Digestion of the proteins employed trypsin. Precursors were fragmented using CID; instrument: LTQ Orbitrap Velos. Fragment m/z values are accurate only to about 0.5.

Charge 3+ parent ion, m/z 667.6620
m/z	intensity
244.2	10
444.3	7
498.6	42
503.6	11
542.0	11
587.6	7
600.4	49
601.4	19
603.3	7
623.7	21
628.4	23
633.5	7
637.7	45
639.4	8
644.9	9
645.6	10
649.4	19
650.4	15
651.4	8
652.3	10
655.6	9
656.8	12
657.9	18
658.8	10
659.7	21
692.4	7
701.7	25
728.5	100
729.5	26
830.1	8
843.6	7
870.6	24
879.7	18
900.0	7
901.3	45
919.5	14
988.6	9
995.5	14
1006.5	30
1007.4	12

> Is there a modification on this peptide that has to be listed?
Yes: carbamidomethylation on C6.

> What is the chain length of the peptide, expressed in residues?
19 residues in total.

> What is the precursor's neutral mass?
A neutral mass of 1999.964 Da follows from (m/z − 1.00728) × 3.

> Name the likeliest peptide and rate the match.
TVYEHC[Carbamidomethyl]ESPGLGAGVTVPK (confident)

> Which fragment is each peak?
244.2 = y2+ | 444.3 = y4+ | 498.6 = y11++ | 542.0 = y12++ | 600.4 = y6+ | 601.4 = y6+ M+1 | 637.7 = b11++ | 656.8 = b12-H2O++ | 692.4 = b13-H2O++ | 701.7 = b13++ | 728.5 = y8+ | 729.5 = y8+ M+1 | 830.1 = b16++ | 870.6 = b17-H2O++ | 879.7 = b17++ | 901.3 = y17++ | 995.5 = y11+ | 1006.5 = b8+ | 1007.4 = b8+ M+1

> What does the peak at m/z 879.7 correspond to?
m/z 879.7 is assigned as b17++, that is, the first 17 residues (TVYEHCESPGLGAGVTV), charge 2+.

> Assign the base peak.
The ion at m/z 728.5 is y8+, corresponding to the last 8 residues (GAGVTVPK), charge 1+.

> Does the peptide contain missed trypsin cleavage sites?
The peptide contains none.

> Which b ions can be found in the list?
b8, b11, b13, b16 and b17.